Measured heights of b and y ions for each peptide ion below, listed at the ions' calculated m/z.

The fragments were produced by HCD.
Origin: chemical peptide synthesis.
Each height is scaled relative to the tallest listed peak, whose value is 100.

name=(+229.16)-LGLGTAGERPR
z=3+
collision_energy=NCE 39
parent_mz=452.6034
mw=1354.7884
M/Z|Intensity|annotation
175.119|31|y1
214.640|22|y3^2
272.172|48|y2
279.161|3|y4^2
307.672|6|y5^2
343.191|12|y6^2
343.254|22|b1
393.714|8|y7^2
400.276|100|b2
422.225|13|y8^2
428.273|11|y3
478.767|8|y9^2
507.278|46|y10^2
513.360|51|b3
542.819|9|b9^2
570.381|85|b4
591.346|15|b10^2
614.337|17|y5
671.429|31|b5
685.374|11|y6
742.466|3|b6
786.422|4|y7
799.488|6|b7
843.443|15|y8
928.530|6|b8
956.527|3|y9
1013.549|6|y10
//

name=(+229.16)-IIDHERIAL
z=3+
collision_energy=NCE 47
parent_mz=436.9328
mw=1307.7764
M/Z|Intensity|annotation
132.102|17|y1
203.139|7|y2
343.254|100|b1
354.716|11|b4^2
369.716|2|y6^2
419.237|4|b5^2
456.338|20|b2
472.324|9|y4
497.288|3|b6^2
571.365|59|b3
601.367|12|y5
708.424|3|b4
738.426|4|y6
837.467|2|b5
853.453|2|y7
//

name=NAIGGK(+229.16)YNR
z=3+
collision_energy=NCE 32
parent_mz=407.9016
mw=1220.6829
M/Z|Intensity|annotation
175.119|18|y1
186.087|12|b2
289.162|2|y2
299.171|3|b3
405.245|3|y4^2
433.756|7|y5^2
452.225|4|y3
462.267|100|y6^2
467.271|1|b7^2
518.809|49|y7^2
524.293|3|b8^2
554.327|8|y8^2
//

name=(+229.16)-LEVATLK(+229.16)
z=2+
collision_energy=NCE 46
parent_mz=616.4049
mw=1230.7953
M/Z|Intensity|annotation
343.254|41|b1
376.276|46|y1
472.297|100|b2
489.360|18|y2
571.365|40|b3
590.407|19|y3
642.402|37|b4
661.445|17|y4
743.450|14|b5
760.513|9|y5
856.534|3|b6
889.556|5|y6
//

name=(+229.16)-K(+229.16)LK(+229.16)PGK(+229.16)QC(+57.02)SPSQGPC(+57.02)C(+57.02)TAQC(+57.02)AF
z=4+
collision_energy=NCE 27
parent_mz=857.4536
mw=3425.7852
M/Z|Intensity|annotation
166.086|12|y1
237.123|17|y2
397.154|30|y3
525.213|9|y4
529.389|5|b3^2
596.250|3|y5
619.735|2|b8^3
648.746|10|b9^3
710.108|10|b11^3
752.794|39|b12^3
771.801|29|b13^3
910.839|30|b16^3
944.522|50|b17^3
968.201|100|b18^3
972.615|4|b9^2
1010.887|95|b19^3
1064.230|18|b20^3
1087.909|5|b21^3
1128.687|3|b12^2
1157.198|3|b13^2
//

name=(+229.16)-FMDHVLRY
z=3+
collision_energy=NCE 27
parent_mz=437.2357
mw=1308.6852
M/Z|Intensity|annotation
182.081|3|y1
338.182|4|y2
344.200|22|y5^2
377.239|5|b1
380.686|46|b4^2
430.220|5|b5^2
451.266|67|y3
467.234|2|y7^2
508.279|11|b2
550.335|70|y4
623.306|100|b3
687.394|7|y5
760.365|18|b4
802.421|3|y6
933.461|2|y7
//

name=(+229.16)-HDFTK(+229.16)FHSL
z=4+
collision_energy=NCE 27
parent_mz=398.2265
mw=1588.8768
M/Z|Intensity|annotation
110.071|100|immonium H
132.102|18|y1
184.118|51|b1^2
219.134|42|y2
241.632|38|b2^2
315.166|16|b3^2
356.193|10|y3
363.215|91|b5^3
367.229|48|b1
412.238|30|b6^3
430.763|10|y5^2
457.924|23|b7^3
481.287|39|y6^2
482.256|48|b2
486.935|22|b8^3
503.261|8|y4
544.319|64|b5^2
554.821|16|y7^2
612.335|10|y8^2
617.853|80|b6^2
629.324|3|b3
//